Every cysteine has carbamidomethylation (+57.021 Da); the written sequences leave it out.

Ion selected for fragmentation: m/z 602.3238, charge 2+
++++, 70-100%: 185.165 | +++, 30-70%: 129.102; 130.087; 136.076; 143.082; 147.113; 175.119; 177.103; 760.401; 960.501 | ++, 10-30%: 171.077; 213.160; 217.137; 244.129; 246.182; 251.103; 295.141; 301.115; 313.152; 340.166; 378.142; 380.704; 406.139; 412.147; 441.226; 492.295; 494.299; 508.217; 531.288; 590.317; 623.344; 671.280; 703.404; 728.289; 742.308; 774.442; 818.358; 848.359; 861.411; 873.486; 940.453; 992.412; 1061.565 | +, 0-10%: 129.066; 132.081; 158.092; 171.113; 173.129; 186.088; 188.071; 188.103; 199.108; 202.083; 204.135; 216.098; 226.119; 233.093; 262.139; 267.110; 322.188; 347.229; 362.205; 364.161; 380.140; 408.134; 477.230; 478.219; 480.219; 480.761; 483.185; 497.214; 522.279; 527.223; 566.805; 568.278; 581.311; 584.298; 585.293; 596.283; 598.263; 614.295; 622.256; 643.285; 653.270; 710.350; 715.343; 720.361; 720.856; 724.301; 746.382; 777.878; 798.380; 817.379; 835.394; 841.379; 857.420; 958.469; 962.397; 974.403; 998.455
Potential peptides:
#1 AATSIHEFTVK	0.99
Modifications: none; Calculated mass: 1202.6295 Da; Bonds covered: 10 of 10; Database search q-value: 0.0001; Species: Bombyx mori; Order not shown by the fragments: none
Peaks accounted for: 147.113 y1+ | 760.401 y6+ | 129.102 y1-H2O+ | 130.087 y1-NH3+ | 143.082 b2+ | 313.152 b4-H2O+ | 623.344 y5+ | 494.299 y4+ | 531.288 y9++ | 380.704 y6++ | 1061.565 y9+ | 873.486 y7+ | 940.453 b9-H2O+ | 244.129 b3+ | 246.182 y2+ | 581.311 b6+ | 226.119 b3-H2O+ | 710.350 b7+ | 480.761 y8++ | 566.805 y10++ | 958.469 b9+ | 347.229 y3+ | 522.279 y9-H2O++ | 857.420 b8+

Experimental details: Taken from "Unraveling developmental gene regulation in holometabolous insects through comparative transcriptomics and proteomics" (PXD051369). The sample originates from Bombyx mori. Experimental condition: material: whole animal; time: egg, freshly laid (white); stage: egg. The proteins underwent trypsin digestion. Spectra from Orbitrap Exploris 480, fragmentation method HCD.